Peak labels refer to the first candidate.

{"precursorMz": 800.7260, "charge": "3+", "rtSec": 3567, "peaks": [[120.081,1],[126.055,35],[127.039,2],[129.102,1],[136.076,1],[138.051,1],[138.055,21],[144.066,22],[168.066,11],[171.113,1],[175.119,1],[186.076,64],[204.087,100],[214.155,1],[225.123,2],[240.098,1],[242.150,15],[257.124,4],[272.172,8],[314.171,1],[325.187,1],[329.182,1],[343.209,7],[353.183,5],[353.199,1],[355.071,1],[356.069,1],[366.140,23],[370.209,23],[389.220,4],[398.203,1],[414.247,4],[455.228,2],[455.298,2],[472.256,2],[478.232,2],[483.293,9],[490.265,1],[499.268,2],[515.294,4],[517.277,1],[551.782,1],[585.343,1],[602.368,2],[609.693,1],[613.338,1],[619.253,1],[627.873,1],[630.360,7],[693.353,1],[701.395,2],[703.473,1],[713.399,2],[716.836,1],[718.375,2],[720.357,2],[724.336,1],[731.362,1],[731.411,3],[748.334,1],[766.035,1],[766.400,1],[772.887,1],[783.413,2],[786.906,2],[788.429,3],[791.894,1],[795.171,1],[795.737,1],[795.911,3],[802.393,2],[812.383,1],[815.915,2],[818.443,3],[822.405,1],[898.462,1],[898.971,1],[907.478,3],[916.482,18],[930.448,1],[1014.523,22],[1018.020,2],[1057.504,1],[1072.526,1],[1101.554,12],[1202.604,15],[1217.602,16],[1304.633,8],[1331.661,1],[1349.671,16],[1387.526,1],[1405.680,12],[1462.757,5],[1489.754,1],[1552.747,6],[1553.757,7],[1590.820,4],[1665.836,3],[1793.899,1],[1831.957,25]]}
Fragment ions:
mz,ion
204.09,ox HexNAc
186.08,ox HexNAc-H2O
1831.96,Y0
366.14,ox HexHexNAc
370.21,b3
144.07,ox HexNAc fragment
1014.52,y10
138.06,ox HexNAc fragment
916.48,Y0++
1349.67,y13
1202.60,y12
242.15,b2
1101.55,y11
168.07,ox HexNAc-2H2O
483.29,b4
272.17,y2
630.36,b5
343.21,y3
1462.76,y14
353.18,b3-NH3
515.29,y5
1590.82,y15
257.12,internal-QQ
389.22,internal-QLF
414.25,y4
818.44,b7
795.91,y15++
788.43,y8
731.41,b6
786.91,y15-H2O++
455.30,a4
225.12,b2-NH3
713.40,b6-H2O
1018.02,Y1++
701.40,y7
602.37,a5
175.12,y1
517.28,internal-QQLF
1331.66,y13-H2O
898.46,b8-NH3
490.27,internal-QLFT
1489.75,b14
613.34,b5-NH3
120.08,imm. F
214.16,a2
Top candidate: IQQLFTSPESSVTAAPR plus O-linked sugar of composition HexNAc2Hex1 (+568.212 Da), site not determined (90%)
Observed mass: 2399.156 Da

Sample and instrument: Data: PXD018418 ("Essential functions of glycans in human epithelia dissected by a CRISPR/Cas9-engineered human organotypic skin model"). Taxonomy: Homo sapiens. Cell lysis in RapiGest, reduction/alkylation, trypsin/chymotrypsin/Glu-C digestion, C18 cleanup, neuraminidase, Jacalin LWAC enrichment of O-GalNAc glycopeptides, high-pH reversed-phase fractionation; Orbitrap Fusion Lumos with ETD/HCD. Sample details: run type: fraction series; strain: N/TERT-1 keratinocytes; material: cells; medium: Keratinocyte Serum-free Medium; extract: Jacalin LWAC O-GalNAc glycopeptide enrichment after neuraminidase; fraction: high pH fraction 3. The proteins had been digested by trypsin. MS/MS acquired on Orbitrap Fusion Lumos.